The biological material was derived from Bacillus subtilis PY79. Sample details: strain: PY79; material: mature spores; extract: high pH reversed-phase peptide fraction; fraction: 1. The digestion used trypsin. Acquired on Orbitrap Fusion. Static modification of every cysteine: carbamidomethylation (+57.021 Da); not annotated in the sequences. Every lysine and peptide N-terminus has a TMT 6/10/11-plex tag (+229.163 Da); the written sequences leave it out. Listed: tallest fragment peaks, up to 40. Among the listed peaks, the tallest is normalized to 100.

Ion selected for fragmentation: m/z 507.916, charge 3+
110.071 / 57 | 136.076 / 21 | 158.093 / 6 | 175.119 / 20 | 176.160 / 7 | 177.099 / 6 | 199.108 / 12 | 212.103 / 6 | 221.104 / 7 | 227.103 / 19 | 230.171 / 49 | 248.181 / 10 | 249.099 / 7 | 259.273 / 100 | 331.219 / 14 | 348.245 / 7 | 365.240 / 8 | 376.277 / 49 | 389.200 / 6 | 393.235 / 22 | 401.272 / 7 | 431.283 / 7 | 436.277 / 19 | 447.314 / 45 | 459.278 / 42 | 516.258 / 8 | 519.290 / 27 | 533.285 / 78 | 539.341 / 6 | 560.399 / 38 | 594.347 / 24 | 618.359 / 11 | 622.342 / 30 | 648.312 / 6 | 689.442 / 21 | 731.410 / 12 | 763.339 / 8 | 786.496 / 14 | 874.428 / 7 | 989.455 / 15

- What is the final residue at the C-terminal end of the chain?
  Arginine [R].

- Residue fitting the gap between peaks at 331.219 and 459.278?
  The observed gap, 128.059, agrees with the residue mass of glutamine (Q), 128.059.

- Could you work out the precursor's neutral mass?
  M = (m/z − 1.00728) × 3 = 1520.726 Da.

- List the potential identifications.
  TQYHDDPNFR (confidence 0.99)

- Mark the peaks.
  110.07: imm H | 136.08: imm Y | 158.09: y1-NH3 | 175.12: y1 | 230.17: intact tag | 331.22: b1 | 431.28: a2 | 459.28: b2 | 516.26: y4-NH3 | 533.29: y4 | 594.35: a3 | 622.34: b3 | 648.31: y5 | 763.34: y6 | 874.43: b5 | 989.46: b6

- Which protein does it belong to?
  Uncharacterized protein YkzP (ykzP, C0H402), residues 28 to 37.